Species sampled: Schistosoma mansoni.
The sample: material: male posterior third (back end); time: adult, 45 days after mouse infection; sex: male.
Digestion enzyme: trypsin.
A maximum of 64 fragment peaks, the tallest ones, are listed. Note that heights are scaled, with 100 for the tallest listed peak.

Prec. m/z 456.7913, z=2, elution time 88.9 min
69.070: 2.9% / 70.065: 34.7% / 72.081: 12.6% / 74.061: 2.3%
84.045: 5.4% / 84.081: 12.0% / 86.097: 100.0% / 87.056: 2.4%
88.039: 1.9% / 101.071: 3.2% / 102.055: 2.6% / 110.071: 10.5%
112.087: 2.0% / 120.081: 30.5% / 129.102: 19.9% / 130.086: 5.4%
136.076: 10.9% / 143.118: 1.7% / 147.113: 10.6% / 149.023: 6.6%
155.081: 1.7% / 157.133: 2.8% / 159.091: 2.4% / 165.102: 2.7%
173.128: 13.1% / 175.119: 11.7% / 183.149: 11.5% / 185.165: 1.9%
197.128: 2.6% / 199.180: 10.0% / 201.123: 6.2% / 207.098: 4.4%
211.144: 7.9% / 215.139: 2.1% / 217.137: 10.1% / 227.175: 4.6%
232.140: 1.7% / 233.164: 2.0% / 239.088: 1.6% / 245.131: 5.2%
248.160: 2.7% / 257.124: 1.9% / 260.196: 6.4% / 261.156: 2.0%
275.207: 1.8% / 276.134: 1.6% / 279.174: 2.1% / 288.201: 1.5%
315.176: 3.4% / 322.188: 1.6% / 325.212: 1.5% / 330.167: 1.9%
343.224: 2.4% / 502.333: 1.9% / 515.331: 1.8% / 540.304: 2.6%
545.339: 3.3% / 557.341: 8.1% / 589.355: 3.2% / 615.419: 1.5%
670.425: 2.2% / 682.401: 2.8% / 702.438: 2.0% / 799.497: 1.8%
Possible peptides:
  LPIITDIK	0.99
Modifications: none | Chemical formula: C43H77N9O12 | Precursor error: -1.2 ppm | Bonds covered: 5 of 7 | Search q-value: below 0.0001 | Protein's organism: Schistosoma mansoni | Neutral mass: 911.568 Da
Assignments:
70.065,immonium P
74.061,immonium T
84.081,immonium K-NH3
86.097,immonium L/I
88.039,immonium D
129.102,y1-H2O
130.086,y1-NH3
147.113,y1
183.149,a2
197.128,internal IT-H2O
199.180,internal II-CO
211.144,b2
215.139,internal IT
227.175,internal II
260.196,y2
330.167,internal ITD
540.304,internal PIITD
589.355,y5
702.438,y6
799.497,y7